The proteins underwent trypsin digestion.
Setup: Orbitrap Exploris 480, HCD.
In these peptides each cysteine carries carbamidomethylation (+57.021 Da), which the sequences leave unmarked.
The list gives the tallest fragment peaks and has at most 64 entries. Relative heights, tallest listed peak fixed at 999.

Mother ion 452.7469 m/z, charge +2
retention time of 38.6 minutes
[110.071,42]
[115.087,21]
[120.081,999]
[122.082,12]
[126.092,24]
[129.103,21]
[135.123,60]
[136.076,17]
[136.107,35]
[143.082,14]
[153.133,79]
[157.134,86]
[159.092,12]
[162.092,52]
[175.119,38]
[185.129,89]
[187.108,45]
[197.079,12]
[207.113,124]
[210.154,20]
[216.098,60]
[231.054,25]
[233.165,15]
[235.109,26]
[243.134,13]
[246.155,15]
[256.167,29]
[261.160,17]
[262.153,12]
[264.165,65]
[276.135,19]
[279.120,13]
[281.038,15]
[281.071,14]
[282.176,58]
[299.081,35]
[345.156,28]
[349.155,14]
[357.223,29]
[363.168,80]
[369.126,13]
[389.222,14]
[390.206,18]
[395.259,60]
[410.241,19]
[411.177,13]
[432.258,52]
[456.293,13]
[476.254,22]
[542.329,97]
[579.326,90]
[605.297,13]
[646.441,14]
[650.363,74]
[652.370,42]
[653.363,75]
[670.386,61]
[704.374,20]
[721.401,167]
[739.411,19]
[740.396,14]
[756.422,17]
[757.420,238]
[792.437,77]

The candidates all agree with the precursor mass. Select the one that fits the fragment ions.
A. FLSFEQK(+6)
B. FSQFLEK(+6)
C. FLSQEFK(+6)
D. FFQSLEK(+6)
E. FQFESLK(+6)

(B)
Counting the matched b and y ions gives 4 for A, 8 for B, 5 for C, 4 for D and 3 for E.

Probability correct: 99%
Fragment ions:
mz,ion
153.13,y(1)
282.18,y(2)
395.26,y(3)
542.33,y(4)
670.39,y(5)
757.42,y(6)
235.11,b(2)
363.17,b(3)
135.12,y(1)-H2O
136.11,y(1)-NH3
264.17,y(2)-H2O
652.37,y(5)-H2O
653.36,y(5)-NH3
739.41,y(6)-H2O
740.40,y(6)-NH3
345.16,b(3)-H2O
207.11,a(2)
216.10,internal-SQ
233.17,internal-FL-CO
243.13,internal-LE
261.16,internal-FL
276.14,internal-QF
390.21,internal-FLE
476.25,internal-SQFL
120.08,immonium F